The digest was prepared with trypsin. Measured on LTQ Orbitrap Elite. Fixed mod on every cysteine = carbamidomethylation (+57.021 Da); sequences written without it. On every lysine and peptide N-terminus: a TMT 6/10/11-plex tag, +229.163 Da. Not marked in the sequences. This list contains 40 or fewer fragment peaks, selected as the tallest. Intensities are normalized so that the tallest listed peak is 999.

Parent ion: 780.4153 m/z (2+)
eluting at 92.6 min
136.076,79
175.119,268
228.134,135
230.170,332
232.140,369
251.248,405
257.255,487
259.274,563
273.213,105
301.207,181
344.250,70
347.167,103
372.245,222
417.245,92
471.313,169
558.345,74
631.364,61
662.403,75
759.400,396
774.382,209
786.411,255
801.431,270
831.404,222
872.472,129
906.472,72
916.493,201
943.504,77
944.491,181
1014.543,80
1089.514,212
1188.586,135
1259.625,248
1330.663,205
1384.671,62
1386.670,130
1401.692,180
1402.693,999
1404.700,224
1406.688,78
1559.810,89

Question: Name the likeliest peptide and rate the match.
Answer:
#1 AAVSQDAAAELER (near certain)

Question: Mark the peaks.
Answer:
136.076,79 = unknown
175.119,268 = y1
228.134,135 = unknown
230.170,332 = tag ion
232.140,369 = unknown
251.248,405 = unknown
257.255,487 = unknown
259.274,563 = unknown
273.213,105 = a1
301.207,181 = b1
344.250,70 = a2
347.167,103 = unknown
372.245,222 = b2
417.245,92 = y3
471.313,169 = b3
558.345,74 = b4
631.364,61 = unknown
662.403,75 = unknown
759.400,396 = y7
774.382,209 = unknown
786.411,255 = unknown
801.431,270 = b6
831.404,222 = unknown
872.472,129 = b7
906.472,72 = unknown
916.493,201 = unknown
943.504,77 = b8
944.491,181 = unknown
1014.543,80 = b9
1089.514,212 = y10
1188.586,135 = y11
1259.625,248 = y12
1330.663,205 = unknown
1384.671,62 = unknown
1386.670,130 = unknown
1401.692,180 = unknown
1402.693,999 = unknown
1404.700,224 = unknown
1406.688,78 = unknown
1559.810,89 = unknown

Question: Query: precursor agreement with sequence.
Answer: Calculation gives m/z 780.4150, hence an error of +0.4 ppm.

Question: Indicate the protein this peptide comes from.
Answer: Dynein light intermediate chain (MGAL_10B033588, A0A8B6F4T0), residues 460 to 472 (not unique: other genes encoding it, 1).

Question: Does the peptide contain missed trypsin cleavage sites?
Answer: It has none.

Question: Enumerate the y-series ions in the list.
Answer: y1, y3, y7, y10, y11 and y12.